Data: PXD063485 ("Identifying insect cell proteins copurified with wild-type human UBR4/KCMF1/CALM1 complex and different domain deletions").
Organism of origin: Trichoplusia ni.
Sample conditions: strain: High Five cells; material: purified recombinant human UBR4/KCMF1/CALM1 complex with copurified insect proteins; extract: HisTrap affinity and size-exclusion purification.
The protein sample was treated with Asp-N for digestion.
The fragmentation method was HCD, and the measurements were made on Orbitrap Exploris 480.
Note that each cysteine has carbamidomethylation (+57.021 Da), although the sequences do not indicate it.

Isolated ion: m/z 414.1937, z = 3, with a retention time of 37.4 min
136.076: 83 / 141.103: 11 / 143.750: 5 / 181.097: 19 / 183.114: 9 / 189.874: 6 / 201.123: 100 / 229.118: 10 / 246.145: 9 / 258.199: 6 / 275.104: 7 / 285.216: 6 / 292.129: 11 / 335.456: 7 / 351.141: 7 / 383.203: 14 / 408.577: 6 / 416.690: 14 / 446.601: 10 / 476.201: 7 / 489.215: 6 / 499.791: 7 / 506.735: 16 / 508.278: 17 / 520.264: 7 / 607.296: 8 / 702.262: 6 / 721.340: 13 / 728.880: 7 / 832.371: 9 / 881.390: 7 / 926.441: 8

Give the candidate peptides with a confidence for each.
* DLYQNSHHNL	0.99

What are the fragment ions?
246.145 -> y2 | 383.203 -> y3 | 520.264 -> y4 | 607.296 -> y5 | 721.340 -> y6 | 506.735 -> y8(2+) | 229.118 -> b2 | 832.371 -> y7-NH3 | 416.690 -> y7-NH3(2+) | 489.215 -> b8-H2O(2+) | 201.123 -> a2 | 292.129 -> int(YQ) | 476.201 -> int(NSHH) | 136.076 -> immonium Y

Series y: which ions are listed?
y2, y3, y4, y5, y6 and y8.

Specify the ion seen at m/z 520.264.
At m/z 520.264: y4, corresponding to the last 4 residues (HHNL), charge 1+.